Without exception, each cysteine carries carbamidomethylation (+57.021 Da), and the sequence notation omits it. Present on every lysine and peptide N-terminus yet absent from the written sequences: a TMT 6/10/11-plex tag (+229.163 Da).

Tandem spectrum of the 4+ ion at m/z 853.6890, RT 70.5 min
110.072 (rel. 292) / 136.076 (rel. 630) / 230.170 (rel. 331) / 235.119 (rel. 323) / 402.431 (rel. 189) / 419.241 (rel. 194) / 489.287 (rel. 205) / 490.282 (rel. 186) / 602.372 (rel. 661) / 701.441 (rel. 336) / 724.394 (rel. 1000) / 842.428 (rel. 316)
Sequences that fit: {"TTGIVLDSGDGVSHNVPIYEGYALPHAIMR": "60%"}
Precursor neutral mass: 3410.727 Da
Ions assigned:
imm(H): 110.072
imm(Y): 136.076
tag ion: 230.170
int. PH: 235.119
y3: 419.241
b3: 489.287
y4: 490.282
b4: 602.372
b5: 701.441
y6: 724.394

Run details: The sample was obtained from Danio rerio. Experimental condition: material: liver; time: 21 days exposure. enzyme=trypsin. The mass spectrometer used for acquisition was Q Exactive.